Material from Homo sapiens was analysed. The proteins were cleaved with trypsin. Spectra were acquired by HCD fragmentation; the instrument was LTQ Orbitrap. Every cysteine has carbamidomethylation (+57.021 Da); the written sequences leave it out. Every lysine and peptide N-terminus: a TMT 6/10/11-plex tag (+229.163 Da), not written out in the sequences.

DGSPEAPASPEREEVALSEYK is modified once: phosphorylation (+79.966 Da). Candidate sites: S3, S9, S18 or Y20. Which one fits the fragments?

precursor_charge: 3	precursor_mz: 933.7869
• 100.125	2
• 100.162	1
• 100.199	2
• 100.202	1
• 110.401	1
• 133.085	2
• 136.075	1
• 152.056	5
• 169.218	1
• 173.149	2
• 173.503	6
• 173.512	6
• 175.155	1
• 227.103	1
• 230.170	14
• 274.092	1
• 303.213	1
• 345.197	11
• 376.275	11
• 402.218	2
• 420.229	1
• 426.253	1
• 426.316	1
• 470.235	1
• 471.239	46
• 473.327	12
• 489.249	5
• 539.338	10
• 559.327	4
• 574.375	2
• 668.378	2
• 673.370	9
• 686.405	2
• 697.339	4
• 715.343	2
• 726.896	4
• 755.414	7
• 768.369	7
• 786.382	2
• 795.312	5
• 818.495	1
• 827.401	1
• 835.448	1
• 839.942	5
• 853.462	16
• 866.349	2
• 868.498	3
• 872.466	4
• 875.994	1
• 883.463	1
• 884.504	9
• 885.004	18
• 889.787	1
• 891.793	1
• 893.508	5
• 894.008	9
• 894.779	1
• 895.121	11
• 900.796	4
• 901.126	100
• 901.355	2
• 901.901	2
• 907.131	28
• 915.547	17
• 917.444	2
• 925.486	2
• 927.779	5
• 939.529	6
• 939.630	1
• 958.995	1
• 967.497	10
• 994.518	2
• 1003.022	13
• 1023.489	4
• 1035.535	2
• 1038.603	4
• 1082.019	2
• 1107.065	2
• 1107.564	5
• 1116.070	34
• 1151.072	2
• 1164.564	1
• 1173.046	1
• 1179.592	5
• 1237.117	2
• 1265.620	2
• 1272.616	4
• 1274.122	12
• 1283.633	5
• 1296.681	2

y15²⁺ at 967.497, y16²⁺ at 1003.022 and y18²⁺ at 1116.070 can be explained by S3 but not by S9. ion(s): y15²⁺ at 967.497, y16²⁺ at 1003.022 and y18²⁺ at 1116.070 | fits: S3 | does not fit: S18. Fits S3, not Y20: y2 at 539.338, y16²⁺ at 1003.022 and y18²⁺ at 1116.070. DGS[+79.9663]PEAPASPEREEVALSEYK, with S3 as the site.

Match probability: 99%
What each peak is: 136.075 is imm Y, 227.103 is int PE, 230.170 is tag ion, 345.197 is b1, 376.275 is y1, 402.218 is b2, 470.235 is int SPER, 471.239 is b3-H3PO4, 539.338 is y2, 668.378 is y3, 697.339 is b5-H3PO4, 726.896 is y10²⁺, 755.414 is y4, 768.369 is b6-H3PO4, 795.312 is b5, 839.942 is y12²⁺, 866.349 is b6, 868.498 is y5, 883.463 is y13²⁺, 901.126 is parent-H3PO4³⁺, 917.444 is b16-H3PO4²⁺, 927.779 is parent-H2O³⁺, 939.529 is y6, 958.995 is y15-NH3²⁺, 967.497 is y15²⁺, 994.518 is y16-NH3²⁺, 1003.022 is y16²⁺, 1023.489 is b9-H3PO4, 1038.603 is y7, 1082.019 is b19-H3PO4²⁺, 1107.065 is y18-H2O²⁺, 1107.564 is y18-NH3²⁺, 1116.070 is y18²⁺, 1296.681 is y9